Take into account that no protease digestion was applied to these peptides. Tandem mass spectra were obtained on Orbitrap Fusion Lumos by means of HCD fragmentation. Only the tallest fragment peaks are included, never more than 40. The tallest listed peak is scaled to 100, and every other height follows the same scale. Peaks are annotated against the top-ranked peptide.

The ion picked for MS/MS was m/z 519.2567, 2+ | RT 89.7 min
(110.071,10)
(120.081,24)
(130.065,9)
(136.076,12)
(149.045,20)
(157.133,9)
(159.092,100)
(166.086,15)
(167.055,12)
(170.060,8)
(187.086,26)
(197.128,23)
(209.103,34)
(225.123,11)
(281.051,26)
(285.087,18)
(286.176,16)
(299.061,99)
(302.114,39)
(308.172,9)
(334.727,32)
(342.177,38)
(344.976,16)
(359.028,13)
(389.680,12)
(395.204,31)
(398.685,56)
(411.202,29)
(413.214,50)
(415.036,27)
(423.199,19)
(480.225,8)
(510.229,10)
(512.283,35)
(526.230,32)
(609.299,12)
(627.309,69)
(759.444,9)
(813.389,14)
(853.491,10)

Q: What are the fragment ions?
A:
159.092 immonium W
627.309 y_6
413.214 y_4
302.114 internal WD
342.177 y_3
512.283 y_5
209.103 internal AH
526.230 b_4
395.204 y_4-H2O
411.202 b_3
197.128 a_2
423.199 internal DVAH
813.389 y_7
609.299 y_6-H2O
225.123 b_2
110.071 immonium H
308.172 internal VAH

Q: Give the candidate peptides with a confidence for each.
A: [Gln->pyro-Glu]-QLWDVAHSV
Match confidence: 0.99

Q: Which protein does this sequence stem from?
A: Glycogen [starch] synthase, liver (GYS2, P54840), residues 388 to 396.

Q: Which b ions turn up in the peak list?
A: b2, b3 and b4.

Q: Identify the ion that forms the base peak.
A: m/z 159.092 is immonium W: the immonium ion of tryptophan.